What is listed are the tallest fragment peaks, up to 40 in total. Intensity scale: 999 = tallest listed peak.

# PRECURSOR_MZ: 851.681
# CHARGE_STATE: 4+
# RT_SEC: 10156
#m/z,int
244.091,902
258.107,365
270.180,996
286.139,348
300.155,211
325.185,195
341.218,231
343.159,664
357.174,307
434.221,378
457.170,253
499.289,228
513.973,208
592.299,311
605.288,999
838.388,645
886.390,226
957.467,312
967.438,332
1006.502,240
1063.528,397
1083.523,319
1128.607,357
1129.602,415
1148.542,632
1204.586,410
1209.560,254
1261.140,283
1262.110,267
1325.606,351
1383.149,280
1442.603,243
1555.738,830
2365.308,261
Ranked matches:
- IGVADAINELLEPIRQEFADNKEFQEASEK (confidence 0.90)
Chemical formula: C149H235N39O52
Calculated mass: 3402.6943 Da
Matched intensity: 49%
Bond coverage: 9 of 29
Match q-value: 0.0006
Species: Saccharomyces cerevisiae
Peak annotations: {"258.107": "internal ADA", "270.180": "b3", "286.139": "internal VAD", "300.155": "internal DAI", "341.218": "b4", "343.159": "internal GVAD", "357.174": "internal INE", "434.221": "y4", "605.288": "y10(2+)", "838.388": "y7", "967.438": "y8", "1083.523": "y18(2+)", "1204.586": "y20(2+)", "1209.560": "y10", "1261.140": "y21(2+)"}

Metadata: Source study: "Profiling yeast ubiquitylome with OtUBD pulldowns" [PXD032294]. Source organism: Saccharomyces cerevisiae. Sample conditions: material: whole cell lysate, affinity pulldown eluate; medium: YPD; time: mid-exponential phase. Protein cleavage by trypsin. Note that the instrument was Q Exactive.